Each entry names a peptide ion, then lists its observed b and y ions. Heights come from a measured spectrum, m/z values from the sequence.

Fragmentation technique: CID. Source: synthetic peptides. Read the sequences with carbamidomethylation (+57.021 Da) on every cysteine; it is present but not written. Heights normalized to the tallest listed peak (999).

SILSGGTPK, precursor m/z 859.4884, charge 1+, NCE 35
1. 244.166   129 y2
2. 314.207   81 b3
3. 345.213   226 y3
4. 401.239   97 b4
5. 402.235   97 y4
6. 458.261   129 b5
7. 459.256   435 y5
8. 515.282   145 b6
9. 546.288   999 y6
10. 616.330   693 b7
11. 659.372   999 y7
12. 713.383   145 b8
13. 772.456   48 y8

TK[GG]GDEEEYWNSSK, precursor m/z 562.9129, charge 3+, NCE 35
1. 234.145   40 y2
2. 258.624   40 b4++
3. 311.153   90 y5++
4. 321.177   120 y3
5. 323.146   20 b5++
6. 344.193   90 b2
7. 387.667   210 b6++
8. 392.685   549 y6++
9. 401.214   20 b3
10. 435.220   420 y4
11. 452.188   649 b7++
12. 457.206   120 y7++
13. 516.241   120 b4
14. 521.727   50 y8++
15. 533.720   999 b8++
16. 586.249   20 y9++
17. 621.299   929 y5
18. 626.759   410 b9++
19. 643.762   30 y10++
20. 645.284   130 b5
21. 672.273   100 y11++
22. 683.781   150 b10++
23. 727.297   100 b11++
24. 770.813   70 b12++
25. 774.326   230 b6
26. 784.362   559 y6
27. 793.342   30 y12++
28. 903.369   450 b7
29. 913.405   120 y7
30. 1066.432   80 b8

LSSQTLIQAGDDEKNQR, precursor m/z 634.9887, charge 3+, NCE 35
1. 201.123   51 b2
2. 395.196   17 y6++
3. 416.214   17 b4
4. 417.220   17 y3
5. 481.220   51 y8++
6. 517.262   135 b5
7. 580.768   152 y10++
8. 693.852   152 y12++
9. 744.376   305 y13++
10. 789.385   17 y6
11. 808.405   152 y14++
12. 851.921   999 y15++
13. 895.437   356 y16++
14. 1032.470   34 y9